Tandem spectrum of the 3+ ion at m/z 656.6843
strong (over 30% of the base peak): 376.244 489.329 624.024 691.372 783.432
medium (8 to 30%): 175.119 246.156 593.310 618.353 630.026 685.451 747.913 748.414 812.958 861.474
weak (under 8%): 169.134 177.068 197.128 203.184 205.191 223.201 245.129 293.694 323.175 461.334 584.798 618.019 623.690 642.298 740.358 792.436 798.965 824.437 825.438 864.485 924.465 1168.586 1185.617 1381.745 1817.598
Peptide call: (+304.21)-AIPVPFLNS(+79.97)RNEAR
Assignment confidence: 99%
Other contenders: nothing close
Formula: C77[13C]7H139N25[15N]O26P; Monoisotopic mass: 1967.0297 Da; Mass error: +0.7 ppm; Cleavages seen: 7 of 13; Residues the ladder does not order: P3-V4, P5-S9, N11-E12
Peaks accounted for: 169.134 -> PV-CO internal, 175.119 -> y1+, 197.128 -> PV internal, 245.129 -> y4++, 246.156 -> y2+, 323.175 -> y5++, 376.244 -> b1+, 461.334 -> a2+, 489.329 -> b2+, 593.310 -> y10-H3PO4++, 624.024 -> precursor-H3PO4+++, 642.298 -> y10++, 685.451 -> b4+, 691.372 -> y12-H3PO4++, 740.358 -> y12++, 747.913 -> y13-H3PO4++, 748.414 -> y13-H3PO4++ 13C, 812.958 -> b12-H3PO4++, 1185.617 -> y10-H3PO4+, 1381.745 -> y12-H3PO4+

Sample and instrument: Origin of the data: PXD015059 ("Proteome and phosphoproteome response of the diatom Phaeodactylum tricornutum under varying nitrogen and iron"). Sample species: Phaeodactylum tricornutum. Sample details: material: cells; fraction: fraction 2. Instrument: LTQ Orbitrap Velos.